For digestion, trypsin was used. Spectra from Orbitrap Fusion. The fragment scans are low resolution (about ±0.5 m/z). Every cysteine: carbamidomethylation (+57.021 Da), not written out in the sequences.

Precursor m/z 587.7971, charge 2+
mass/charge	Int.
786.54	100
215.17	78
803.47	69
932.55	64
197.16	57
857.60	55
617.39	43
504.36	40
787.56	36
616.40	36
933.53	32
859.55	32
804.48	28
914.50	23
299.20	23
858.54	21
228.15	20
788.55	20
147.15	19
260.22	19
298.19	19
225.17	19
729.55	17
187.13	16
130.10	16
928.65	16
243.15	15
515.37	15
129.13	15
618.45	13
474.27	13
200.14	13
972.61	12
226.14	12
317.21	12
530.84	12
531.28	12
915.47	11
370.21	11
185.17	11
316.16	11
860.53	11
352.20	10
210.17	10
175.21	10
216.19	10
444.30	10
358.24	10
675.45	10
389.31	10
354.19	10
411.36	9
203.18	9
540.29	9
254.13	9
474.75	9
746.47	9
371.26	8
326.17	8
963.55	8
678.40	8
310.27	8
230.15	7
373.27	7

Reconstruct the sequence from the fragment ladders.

The precursor ion at m/z 587.7971 carries charge 2+, so its neutral mass is 1173.580 Da.

Take water plus a proton (19.018) as the start and read the y series from the C-terminus:
y1 147.15: +128.13 = K/Q
y2 260.22: +113.07 = L/I
y3 389.31: +129.09 = E
y4 504.36: +115.05 = D
y5 617.39: +113.03 = L/I
y6 746.47: +129.08 = E
y7 803.47: +57.00 = G
y8 932.55: +129.08 = E
From the final y ion to the full peptide (MH+): 242.04 = tentatively E + L/I, or K/Q + N, order unknown

Beginning at a proton (1.007), read the b ions from the N-terminus:
b2 243.15: +242.14 = tentatively E + L/I, or K/Q + N, order unknown
b ion 786.54: +543.39 = a gap, left open
From the last b ion to the whole peptide (MH+, less water): 370.04 = a gap, left open

Reading, N- to C-terminus: {242.14}EGELDEL(K/Q) (unresolved stretches are given as masses). Any L could be I.

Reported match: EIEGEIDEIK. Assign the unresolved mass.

EI weighs 242.127, for the gap of 242.14.
The whole peptide comes to 1173.576 Da, against 1173.580 measured.

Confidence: almost certain, 99%
Fragment annotation: 129.13: y1-H2O+ | 130.10: y1-NH3+ | 147.15: y1+ | 215.17: a2+ | 225.17: b2-H2O+ | 243.15: b2+ | 260.22: y2+ | 354.19: b3-H2O+ | 389.31: y3+ | 504.36: y4+ | 540.29: b5-H2O+ | 617.39: y5+ | 618.45: y5+ isotope | 746.47: y6+ | 786.54: b7+ | 787.56: b7+ isotope | 803.47: y7+ | 804.48: y7+ isotope | 914.50: y8-H2O+ | 932.55: y8+ | 933.53: y8+ isotope